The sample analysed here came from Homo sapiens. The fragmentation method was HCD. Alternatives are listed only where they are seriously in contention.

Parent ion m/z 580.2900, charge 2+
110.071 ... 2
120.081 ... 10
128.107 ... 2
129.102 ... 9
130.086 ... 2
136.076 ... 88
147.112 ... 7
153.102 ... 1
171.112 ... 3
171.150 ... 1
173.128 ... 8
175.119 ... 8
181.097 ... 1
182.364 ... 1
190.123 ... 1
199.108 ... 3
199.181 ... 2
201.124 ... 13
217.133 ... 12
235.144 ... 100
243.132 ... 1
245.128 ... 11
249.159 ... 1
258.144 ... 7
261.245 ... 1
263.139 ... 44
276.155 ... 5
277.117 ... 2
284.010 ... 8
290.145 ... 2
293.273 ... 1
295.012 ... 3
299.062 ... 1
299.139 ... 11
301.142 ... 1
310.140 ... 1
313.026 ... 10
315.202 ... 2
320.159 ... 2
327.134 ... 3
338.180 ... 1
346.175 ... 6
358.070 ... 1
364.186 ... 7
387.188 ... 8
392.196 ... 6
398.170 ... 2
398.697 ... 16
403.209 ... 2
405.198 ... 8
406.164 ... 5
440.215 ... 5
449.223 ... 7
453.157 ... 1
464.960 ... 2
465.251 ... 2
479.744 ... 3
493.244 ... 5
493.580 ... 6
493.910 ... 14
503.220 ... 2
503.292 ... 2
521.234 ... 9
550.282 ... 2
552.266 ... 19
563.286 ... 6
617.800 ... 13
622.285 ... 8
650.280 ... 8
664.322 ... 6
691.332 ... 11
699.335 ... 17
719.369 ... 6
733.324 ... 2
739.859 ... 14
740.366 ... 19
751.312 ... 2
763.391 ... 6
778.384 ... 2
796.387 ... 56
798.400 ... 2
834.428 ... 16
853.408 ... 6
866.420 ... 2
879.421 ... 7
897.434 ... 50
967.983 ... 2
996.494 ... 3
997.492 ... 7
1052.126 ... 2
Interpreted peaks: {"147.112": "y1", "276.155": "y2", "405.198": "y3", "552.266": "y4", "699.335": "y5", "796.387": "y6", "398.697": "y6 2+", "897.434": "y7", "449.223": "y7 2+", "996.494": "y8", "263.139": "b2", "364.186": "b3", "129.102": "y1-H2O", "130.086": "y1-NH3", "258.144": "y2-H2O", "387.188": "y3-H2O", "879.421": "y7-H2O", "440.215": "y7-H2O 2+", "245.128": "b2-H2O", "346.175": "b3-H2O", "235.144": "a2", "171.112": "int(TP-CO)", "173.128": "int(VT-CO)", "181.097": "int(TP-H2O)", "199.108": "int(TP)", "201.124": "int(VT)", "277.117": "int(FE)", "392.196": "int(PFF)", "406.164": "int(FEE)", "493.244": "int(TPFF)", "650.280": "int(PFFEE)", "120.081": "immonium F", "136.076": "immonium Y"}
Peptide matches:
1) YVTPFFEEK (0.90)
Modified residues: none
Chemical formula: C57H78N10O16
Calculated monoisotopic mass: 1158.5597 Da
Intensity explained: 68%
Backbone bonds with an ion: 8 of 8
Source protein: Dedicator of cytokinesis protein 10 (DOCK10, Q96BY6)
Position in protein: 1951-1959
Protein's organism: Homo sapiens
Neutral mass: 1158.565 Da
Order not fixed by the main ion series: none